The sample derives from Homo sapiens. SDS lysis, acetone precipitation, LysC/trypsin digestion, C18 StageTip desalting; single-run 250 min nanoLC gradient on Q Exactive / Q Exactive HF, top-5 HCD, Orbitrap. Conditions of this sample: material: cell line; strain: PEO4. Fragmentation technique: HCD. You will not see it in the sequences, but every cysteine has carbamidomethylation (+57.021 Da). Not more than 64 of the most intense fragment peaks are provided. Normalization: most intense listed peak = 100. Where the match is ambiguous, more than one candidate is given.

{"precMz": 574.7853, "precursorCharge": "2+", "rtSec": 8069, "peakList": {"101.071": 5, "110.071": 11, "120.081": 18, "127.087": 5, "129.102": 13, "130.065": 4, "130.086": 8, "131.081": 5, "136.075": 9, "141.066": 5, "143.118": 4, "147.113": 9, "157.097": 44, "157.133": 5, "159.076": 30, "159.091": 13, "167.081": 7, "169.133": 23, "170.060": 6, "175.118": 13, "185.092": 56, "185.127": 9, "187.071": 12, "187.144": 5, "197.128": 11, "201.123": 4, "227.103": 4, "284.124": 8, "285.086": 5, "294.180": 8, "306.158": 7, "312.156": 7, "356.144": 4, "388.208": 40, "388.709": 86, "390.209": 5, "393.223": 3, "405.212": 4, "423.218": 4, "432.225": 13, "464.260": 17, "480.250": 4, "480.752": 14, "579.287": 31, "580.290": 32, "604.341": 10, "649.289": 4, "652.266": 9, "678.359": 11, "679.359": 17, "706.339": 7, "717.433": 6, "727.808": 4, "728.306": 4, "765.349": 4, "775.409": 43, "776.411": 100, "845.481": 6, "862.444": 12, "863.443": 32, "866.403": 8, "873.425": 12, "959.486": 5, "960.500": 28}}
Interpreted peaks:
* 175.118 = y1+ +R
* 393.223 = y3+ +AF
* 464.260 = y4+ +A
* 579.287 = y5+ +D
* 678.359 = y6+ +V
* 775.409 = y7+ +P
* 388.208 = y7++
* 862.444 = y8+ +S
* 959.486 = y9+ +P
* 480.250 = y9++
* 312.156 = internal PVD
* 120.081 = imm. F
Match: [Acetyl]-FPSPVDAAFR
Confidence: highly likely, 90%
Mods: acetylation on the N-terminus
Chemical formula: C54H77N13O15
Precursor error: -8.8 ppm
Explained intensity: 21%
Backbone bonds with an ion: 8 of 9
Protein's organism: Homo sapiens
Order not shown by the fragments: A8-F9